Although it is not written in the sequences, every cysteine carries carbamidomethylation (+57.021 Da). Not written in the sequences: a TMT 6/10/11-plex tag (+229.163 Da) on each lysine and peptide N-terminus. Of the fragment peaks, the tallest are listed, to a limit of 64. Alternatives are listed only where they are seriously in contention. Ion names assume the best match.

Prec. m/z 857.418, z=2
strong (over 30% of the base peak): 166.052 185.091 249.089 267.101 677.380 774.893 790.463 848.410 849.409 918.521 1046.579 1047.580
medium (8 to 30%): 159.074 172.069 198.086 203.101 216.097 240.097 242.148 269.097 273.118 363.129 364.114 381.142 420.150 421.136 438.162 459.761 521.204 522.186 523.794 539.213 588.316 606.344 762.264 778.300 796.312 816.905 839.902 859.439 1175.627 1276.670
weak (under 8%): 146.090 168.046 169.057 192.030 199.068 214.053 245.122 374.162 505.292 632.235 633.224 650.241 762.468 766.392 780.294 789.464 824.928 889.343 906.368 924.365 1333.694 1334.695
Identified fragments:
y1 166.052
y2 267.101
y3 381.142
y4 438.162
y5 539.213
y7 796.312
y8 924.365
b2 505.292
b3 606.344
b4 677.380
b5 790.463
b6 918.521
b7 1046.579
b8 1175.627
b9 1276.670
b10 1333.694
y2-CH4SO 203.101
y2-H2O 249.089
y3-H2O 363.129
y3-NH3 364.114
y4-H2O 420.150
y4-NH3 421.136
y5-H2O 521.204
y5-NH3 522.186
y6-H2O 650.241
y7-H2O 778.300
y8-H2O 906.368
a5 762.468
prec-H2O++ 848.410
int TG 159.074
int GN 172.069
int NT-H2O 198.086
int NT 216.097
int LQ 242.148
int TGN 273.118
b7 isotope 1047.580
b10 isotope 1334.695
Candidate: QFTALQQETGNTM[Oxidation]
Reliability: very high, 99%
Other possibilities: n/a
Elemental formula: C69[13C]4H117N18[15N]O26S; Theoretical neutral mass: 1712.8242 Da; Explained intensity: 73%; Bond coverage: 11 of 12; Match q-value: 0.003; Source protein: ADP,ATP carrier protein (HaLaN_20826, A0A699ZQ05); Precursor neutral mass: 1712.821 Da; Peptide ends: one end was not made by the enzyme

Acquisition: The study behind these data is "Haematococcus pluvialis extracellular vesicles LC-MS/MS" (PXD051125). Conditions of this sample: organism: Haematococcus pluvialis; material: extracellular vesicles from culture medium; treatment: high light (350 µmol/m2/s) and sodium acetate (45 mM) stress; extract: exosome protein extraction kit, tryptic peptides; method: TMT labelling, HPLC fractionation, LC-MS/MS. enzyme=trypsin.